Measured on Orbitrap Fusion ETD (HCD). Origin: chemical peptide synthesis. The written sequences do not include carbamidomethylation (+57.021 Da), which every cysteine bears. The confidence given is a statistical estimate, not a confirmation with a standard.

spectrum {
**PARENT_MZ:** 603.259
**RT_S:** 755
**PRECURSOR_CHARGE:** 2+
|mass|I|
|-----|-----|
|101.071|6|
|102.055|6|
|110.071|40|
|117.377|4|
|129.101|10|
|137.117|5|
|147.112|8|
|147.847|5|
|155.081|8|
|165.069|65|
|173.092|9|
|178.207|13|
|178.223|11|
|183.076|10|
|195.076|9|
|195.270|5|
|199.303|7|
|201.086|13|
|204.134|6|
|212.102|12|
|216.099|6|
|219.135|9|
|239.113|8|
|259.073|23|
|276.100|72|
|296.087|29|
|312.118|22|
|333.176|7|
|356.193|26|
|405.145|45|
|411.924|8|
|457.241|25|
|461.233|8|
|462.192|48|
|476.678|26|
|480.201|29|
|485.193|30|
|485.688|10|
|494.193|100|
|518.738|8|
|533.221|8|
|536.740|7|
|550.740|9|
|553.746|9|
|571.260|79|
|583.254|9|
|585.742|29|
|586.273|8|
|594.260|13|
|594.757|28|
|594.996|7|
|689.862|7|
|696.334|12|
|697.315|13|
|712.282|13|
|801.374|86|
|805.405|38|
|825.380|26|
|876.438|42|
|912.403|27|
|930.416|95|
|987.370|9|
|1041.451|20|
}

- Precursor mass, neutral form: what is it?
  1204.503 Da, the result of (m/z minus 1.00728) times 2.

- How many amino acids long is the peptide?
  It has 10 residues.

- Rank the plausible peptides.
  1) M[+15.9949]QESQETHIS (confidence 0.99)

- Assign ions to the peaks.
  b8++ at 494.193; y8 at 930.416; y7 at 801.374; prec-CH4SO++ at 571.260; b2 at 276.100; b3 at 405.145; imm H at 110.071; b8-H2O++ at 485.193; prec-NH3++ at 594.757; y8-H2O at 912.403; y3 at 356.193; y4 at 457.241; b2-NH3 at 259.073; y9-NH3 at 1041.451; y6-NH3 at 697.315; prec-H2O++ at 594.260; y6-H2O at 696.334; b2-CH4SO at 212.102; b8-NH3++ at 485.688; b9++ at 550.740; b8 at 987.370; y2 at 219.135; y5 at 586.273; int(TH) at 239.113; int(SQ) at 216.099; imm E at 102.055; imm Q at 101.071

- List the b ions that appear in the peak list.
  b2, b3, b8 and b9.

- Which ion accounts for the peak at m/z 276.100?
  m/z 276.100 is identified as b2, representing the first 2 residues (MQ), charge 1+.

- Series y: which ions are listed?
  y2, y3, y4, y5, y7 and y8.

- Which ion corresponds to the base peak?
  The signal at m/z 494.193 is annotated b8++: the first 8 residues (MQESQETH), charge 2+.